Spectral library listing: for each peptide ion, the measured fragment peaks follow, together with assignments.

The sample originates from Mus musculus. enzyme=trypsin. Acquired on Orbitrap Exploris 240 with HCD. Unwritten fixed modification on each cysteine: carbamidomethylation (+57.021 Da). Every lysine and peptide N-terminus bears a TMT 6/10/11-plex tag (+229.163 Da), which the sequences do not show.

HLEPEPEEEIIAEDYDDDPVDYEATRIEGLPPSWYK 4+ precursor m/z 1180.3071
138.053 5 / 185.125 4 <int. IA> / 199.105 5 <int. EP-28>
199.177 5 / 204.083 5 / 227.099 17 <int. EP>
228.110 6 / 230.166 17 <whole tag> / 241.078 4 <int. EE-18>
245.072 4 <int. ED> / 259.088 11 <int. EE> / 324.150 6 <int. PEP>
353.703 5 <b4^2> / 356.140 18 <int. EPE> / 367.223 13 <b1>
376.269 19 <y1> / 418.223 7 <b5^2> / 452.312 4 <a2>
457.186 5 / 466.748 6 <b6^2> / 480.306 15 <b2>
485.180 34 <int. EPEE> / 503.773 15 <y6^2> / 531.269 18 <b7^2>
539.331 20 <y2> / 581.351 6 <a3> / 581.789 5
582.233 5 <int. PEPEE> / 595.788 38 <b8^2> / 598.261 4 <int. PEEEI>
609.345 85 <b3> / 646.311 4 / 646.813 4
651.306 6 <b9-18^2> / 660.308 65 <b9^2> / 693.258 4
706.398 4 <b4> / 711.271 10 <int. PEPEEE> / 716.848 9 <b10^2>
725.407 6 <y3> / 807.443 14 <a5> / 812.438 6 <y4>
835.436 100 <b5> / 873.971 6 <y13^2> / 909.487 21 <y5>
1006.538 53 <y6> / 1020.027 17 <y15^2> / 1020.528 27 <y15^2+i>
1061.527 12 <b7> / 1077.534 6 <y16^2> / 1078.042 12 <y16^2+i>
1175.597 43 <y18^2> / 1177.654 4 / 1190.568 12 <b8>
1233.108 11 <y19^2> / 1291.126 7 / 1316.667 8
1319.607 24 <b9> / 1344.661 7 / 1348.638 5
1430.167 5 / 1432.697 11 <b10> / 1487.682 7
1587.724 7
Assignment confidence: very strong, 99%

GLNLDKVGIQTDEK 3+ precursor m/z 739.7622
110.070 13 / 120.079 12 / 136.074 10
159.089 6 / 173.147 9 / 175.116 9
188.157 9 / 213.083 8 / 228.106 27
230.166 100 <whole tag> / 245.308 7 / 248.177 9
287.187 16 <b1> / 313.239 6 / 372.276 9 <a2>
376.270 40 <y1> / 400.270 13 <b2> / 457.326 7 <int. KV>
475.336 9 / 505.310 45 <y2> / 514.310 29 <b3>
550.339 14 <b6^2> / 585.874 15 / 599.400 16 <a4>
599.872 11 <b7^2> / 620.335 9 <y3> / 627.393 13 <b4>
628.383 21 <b8^2> / 645.403 11 / 670.434 9
670.928 12 / 716.422 6 / 721.381 11 <y4>
734.417 8 / 742.416 96 <b5> / 748.952 7 <b10^2>
795.947 12 <y10^2> / 807.647 6 / 815.409 7
832.415 6 <y5-17> / 849.437 22 <y5> / 856.987 15 <b12^2>
868.453 6 / 905.277 6 / 942.550 7
962.518 8 <y6> / 971.555 14 / 994.560 13
1018.543 7 / 1019.542 28 <y7> / 1021.070 7
1021.569 17 / 1030.077 21 / 1030.576 38
1041.611 6 / 1074.913 7 / 1077.560 6
1118.608 15 <y8> / 1317.740 16 / 1318.735 22
1435.772 7 / 1903.019 7 / 2077.038 7
2117.415 7
Assignment confidence: very strong, 99%

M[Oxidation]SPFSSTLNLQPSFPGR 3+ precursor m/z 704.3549
120.079 11 <F immonium> / 153.064 6 / 158.090 3 <y1-17>
167.079 4 <int. SP-18> / 171.074 3 / 172.105 5
175.116 10 <y1> / 185.089 5 <int. SP> / 187.141 5
200.136 8 <int. LN-28> / 228.131 9 <int. LN> / 230.166 10 <whole tag>
240.094 4 / 267.147 14 / 269.157 6
272.139 3 / 281.145 8 / 312.162 26 <y3-17>
314.145 5 <int. SPF-18> / 329.188 20 <y3> / 332.155 3 <int. SPF>
340.680 9 / 354.678 4 / 376.270 4
377.200 4 <b1> / 385.695 4 <y7-18^2> / 398.193 11
400.233 6 <b2-64> / 446.220 3 <b2-18> / 459.228 4 <y4-17>
464.230 17 <b2> / 474.221 4 / 476.254 7 <y4>
483.227 4 / 563.284 14 <y5> / 616.357 5
642.325 4 <y6-18> / 643.307 5 <y6-17> / 644.351 8 <b4-64>
660.335 100 <y6> / 680.353 4 <a4> / 708.347 25 <b4>
731.380 10 <b5-64> / 770.382 4 <y7-18> / 771.364 10 <y7-17>
777.367 4 <b5-18> / 788.391 15 <y7> / 790.415 3
795.377 16 <b5> / 800.400 5 / 818.411 6 <b6-64>
864.398 12 <b6-18> / 882.408 9 <b6> / 891.462 4
901.467 11 <y8> / 919.457 7 <b7-64> / 939.424 3
965.443 17 <b7-18> / 983.453 13 <b7> / 1015.515 13 <y9>
1032.539 3 <b8-64> / 1096.538 3 <b8> / 1146.579 7 <b9-64>
1210.577 5 <b9>
Assignment confidence: very strong, 99%